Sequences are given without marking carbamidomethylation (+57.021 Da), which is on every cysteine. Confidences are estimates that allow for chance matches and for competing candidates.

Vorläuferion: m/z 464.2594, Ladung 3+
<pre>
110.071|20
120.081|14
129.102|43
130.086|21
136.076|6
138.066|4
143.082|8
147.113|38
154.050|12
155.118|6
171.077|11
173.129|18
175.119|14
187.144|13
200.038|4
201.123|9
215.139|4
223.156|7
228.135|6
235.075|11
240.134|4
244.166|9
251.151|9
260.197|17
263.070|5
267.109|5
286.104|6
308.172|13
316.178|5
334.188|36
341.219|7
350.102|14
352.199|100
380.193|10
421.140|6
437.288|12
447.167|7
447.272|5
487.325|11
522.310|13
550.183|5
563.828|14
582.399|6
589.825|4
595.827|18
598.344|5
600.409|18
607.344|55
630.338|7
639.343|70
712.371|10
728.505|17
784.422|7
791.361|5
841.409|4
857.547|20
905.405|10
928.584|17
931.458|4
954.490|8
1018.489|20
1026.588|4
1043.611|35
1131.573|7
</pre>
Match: LSM(+15.99)DAEKLNLLK
Est. probability: 99%
Alternatives: n/a
Modified residues: oxidation on M3
Elemental formula: C60H107N15O20S
Theoretical neutral mass: 1389.7538 Da
Precursor mass error: +1.9 ppm
Share of listed intensity explained: 59%
Cleavages seen: 11 of 11
Measured neutral mass: 1389.756 Da
Marked peaks: 147.113 y1; 260.197 y2; 187.144 y3²⁺; 487.325 y4; 244.166 y4²⁺; 600.409 y5; 728.505 y6; 857.547 y7; 928.584 y8; 1043.611 y9; 522.310 y9²⁺; 595.827 y10²⁺; 639.343 y11²⁺; 201.123 b2; 791.361 b7; 1018.489 b9; 1131.573 b10; 129.102 y1-H2O; 130.086 y1-NH3; 1026.588 y9-NH3; 563.828 y10-CH4SO²⁺; 607.344 y11-CH4SO²⁺; 630.338 y11-H2O²⁺; 954.490 b9-CH4SO; 173.129 a2; 228.135 internal-LN; 235.075 internal-SM(+15.99); 263.070 internal-M(+15.99)D; 341.219 internal-LNL; 350.102 internal-SM(+15.99)D; 421.140 internal-SM(+15.99)DA

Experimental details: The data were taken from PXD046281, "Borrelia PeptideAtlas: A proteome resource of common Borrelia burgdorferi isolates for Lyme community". The material is from Borreliella burgdorferi. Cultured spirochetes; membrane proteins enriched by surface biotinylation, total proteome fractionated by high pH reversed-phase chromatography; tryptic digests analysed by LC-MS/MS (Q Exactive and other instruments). Experimental condition: run type: fraction series; strain: B31-5A4; extract: total proteome, high pH reversed-phase fractionation; fraction: fraction 7.